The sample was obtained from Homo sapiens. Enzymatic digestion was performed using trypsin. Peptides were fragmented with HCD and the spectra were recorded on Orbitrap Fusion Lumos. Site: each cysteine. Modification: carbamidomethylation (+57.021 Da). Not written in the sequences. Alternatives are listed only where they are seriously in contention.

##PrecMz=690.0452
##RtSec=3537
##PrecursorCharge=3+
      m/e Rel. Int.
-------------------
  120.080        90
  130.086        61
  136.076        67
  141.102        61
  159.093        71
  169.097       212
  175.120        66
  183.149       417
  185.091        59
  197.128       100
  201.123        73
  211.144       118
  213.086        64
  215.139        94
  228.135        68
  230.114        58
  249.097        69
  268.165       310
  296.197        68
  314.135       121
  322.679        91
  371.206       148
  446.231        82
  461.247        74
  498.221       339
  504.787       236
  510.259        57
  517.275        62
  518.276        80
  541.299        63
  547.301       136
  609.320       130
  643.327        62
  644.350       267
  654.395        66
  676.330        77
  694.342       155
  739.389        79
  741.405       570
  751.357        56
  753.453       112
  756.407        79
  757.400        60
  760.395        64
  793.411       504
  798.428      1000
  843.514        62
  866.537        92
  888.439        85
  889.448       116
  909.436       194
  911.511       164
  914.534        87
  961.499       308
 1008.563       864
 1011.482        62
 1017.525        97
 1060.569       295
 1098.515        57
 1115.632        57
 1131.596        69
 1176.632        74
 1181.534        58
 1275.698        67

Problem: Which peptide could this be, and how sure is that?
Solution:
- PSPTDPVVPAVPIGPPPAGFR (very strong, 99%)

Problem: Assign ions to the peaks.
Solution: y8 = 798.428, y10 = 1008.563, y7 = 741.405, b8 = 793.411, internal-PI-CO = 183.149, b5 = 498.221, internal-VPA = 268.165, b10 = 961.499, b11 = 1060.569, y6 = 644.350, y10++ = 504.787, internal-PA = 169.097, y9 = 911.511, b7 = 694.342, y7++ = 371.206, y5 = 547.301, internal-PTD = 314.135, internal-PI = 211.144, internal-PV = 197.128, y6++ = 322.679, Imm-F = 120.080, b7-H2O = 676.330, internal-PVV = 296.197, y1 = 175.120, internal-DP = 213.086, internal-PA-CO = 141.102, b2 = 185.091, internal-PTDPV = 510.259

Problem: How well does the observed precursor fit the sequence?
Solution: Theoretical m/z 690.0457; mass error -0.7 ppm.

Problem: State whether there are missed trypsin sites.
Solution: Zero.